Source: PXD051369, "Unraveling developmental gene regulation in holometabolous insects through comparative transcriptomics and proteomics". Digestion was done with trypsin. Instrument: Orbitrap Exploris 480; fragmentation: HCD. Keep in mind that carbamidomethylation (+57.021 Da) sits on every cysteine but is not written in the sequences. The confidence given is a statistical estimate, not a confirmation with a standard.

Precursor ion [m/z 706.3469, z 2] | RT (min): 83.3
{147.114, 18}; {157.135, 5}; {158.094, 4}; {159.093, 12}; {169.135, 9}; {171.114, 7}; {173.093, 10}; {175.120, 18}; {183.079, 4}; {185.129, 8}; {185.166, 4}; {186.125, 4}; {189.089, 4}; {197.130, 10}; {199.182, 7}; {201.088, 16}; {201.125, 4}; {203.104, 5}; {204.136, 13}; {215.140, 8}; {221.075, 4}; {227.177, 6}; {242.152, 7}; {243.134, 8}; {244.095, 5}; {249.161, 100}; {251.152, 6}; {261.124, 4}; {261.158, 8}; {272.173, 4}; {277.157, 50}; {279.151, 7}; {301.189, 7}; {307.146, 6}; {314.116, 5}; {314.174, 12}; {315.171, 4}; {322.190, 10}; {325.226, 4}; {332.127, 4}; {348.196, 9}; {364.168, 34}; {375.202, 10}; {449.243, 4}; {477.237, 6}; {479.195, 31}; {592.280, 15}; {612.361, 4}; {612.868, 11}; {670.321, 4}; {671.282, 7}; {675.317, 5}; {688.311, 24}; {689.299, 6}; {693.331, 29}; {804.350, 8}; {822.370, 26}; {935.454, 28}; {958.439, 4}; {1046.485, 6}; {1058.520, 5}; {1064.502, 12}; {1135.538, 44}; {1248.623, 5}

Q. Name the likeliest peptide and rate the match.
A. YLAELETLDCGK - very high

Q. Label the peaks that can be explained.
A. y1 = 147.114 | y2 = 204.136 | y3 = 364.168 | y4 = 479.195 | y5 = 592.280 | y6 = 693.331 | y7 = 822.370 | y8 = 935.454 | y9 = 1064.502 | y10 = 1135.538 | y11 = 1248.623 | b2 = 277.157 | b3 = 348.196 | b4 = 477.237 | y2-H2O = 186.125 | y6-H2O = 675.317 | y9-H2O = 1046.485 | a2 = 249.161 | a4 = 449.243 | internal LA-CO = 157.135 | internal AE-CO = 173.093 | internal AE-H2O = 183.079 | internal LA = 185.129 | internal TL-H2O = 197.130 | internal AE = 201.088 | internal TL = 215.140 | internal EL = 243.134 | internal LAE = 314.174

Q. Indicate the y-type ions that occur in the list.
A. y1, y2, y3, y4, y5, y6, y7, y8, y9, y10 and y11.

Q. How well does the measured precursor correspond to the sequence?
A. We calculate m/z 706.3423, so the error is +6.5 ppm.

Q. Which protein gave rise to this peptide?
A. Aldehyde dehydrogenase domain-containing protein (A0A8R2M0F4), residues 90 to 101 (other genes whose proteins hold it: 1).